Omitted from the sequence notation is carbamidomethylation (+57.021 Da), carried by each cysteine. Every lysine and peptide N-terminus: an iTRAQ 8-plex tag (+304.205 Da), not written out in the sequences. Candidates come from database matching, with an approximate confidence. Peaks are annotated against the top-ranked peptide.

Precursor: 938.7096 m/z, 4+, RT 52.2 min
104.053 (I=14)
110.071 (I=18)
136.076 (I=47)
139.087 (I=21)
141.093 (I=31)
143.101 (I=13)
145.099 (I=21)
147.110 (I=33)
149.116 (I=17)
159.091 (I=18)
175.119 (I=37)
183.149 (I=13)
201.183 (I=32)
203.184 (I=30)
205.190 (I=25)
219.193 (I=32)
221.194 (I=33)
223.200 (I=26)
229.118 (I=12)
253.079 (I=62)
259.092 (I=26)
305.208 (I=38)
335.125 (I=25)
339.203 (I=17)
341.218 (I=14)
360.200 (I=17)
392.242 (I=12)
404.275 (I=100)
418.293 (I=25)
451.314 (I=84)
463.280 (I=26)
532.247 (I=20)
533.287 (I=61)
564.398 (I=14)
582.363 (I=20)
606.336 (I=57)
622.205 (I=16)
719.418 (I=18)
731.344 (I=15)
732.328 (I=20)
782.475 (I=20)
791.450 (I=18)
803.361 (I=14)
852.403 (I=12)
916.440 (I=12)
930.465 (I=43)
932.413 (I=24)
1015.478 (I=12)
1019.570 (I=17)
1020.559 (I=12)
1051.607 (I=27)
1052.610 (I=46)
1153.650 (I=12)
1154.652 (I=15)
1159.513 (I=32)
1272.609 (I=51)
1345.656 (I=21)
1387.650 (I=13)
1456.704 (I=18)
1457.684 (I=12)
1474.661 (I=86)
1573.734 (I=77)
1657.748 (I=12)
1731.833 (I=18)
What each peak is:
y1+ +R 175.119
y4+ +AGG 360.200
y6+ +GD 532.247
y8+ +AE 732.328
y9+ +A 803.361
y10+ +E 932.413
y15+ 1456.704
b1+ +S 392.242
b2+ +A 463.280
immonium Y 136.076
Match: SAPCDQTLDLDYIQGGSVAPLQSVEAAEGDAGGR [0.90]
PTMs: only the fixed ones
Formula: C150[13C]7H251N44[15N]O59S
Monoisotopic mass: 3750.7950 Da
Matched intensity: 13%
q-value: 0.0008
From protein: Uncharacterized protein (C7M84_017598, A0A3R7QE14)
Species: Penaeus vannamei
Precursor neutral mass: 3750.809 Da

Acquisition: organism=Penaeus vannamei. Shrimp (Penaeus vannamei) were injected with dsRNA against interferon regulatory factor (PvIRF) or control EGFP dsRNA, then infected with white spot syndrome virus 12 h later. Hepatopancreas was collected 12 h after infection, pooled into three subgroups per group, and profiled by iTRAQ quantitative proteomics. Cleavage enzyme: trypsin. Run on Q Exactive HF.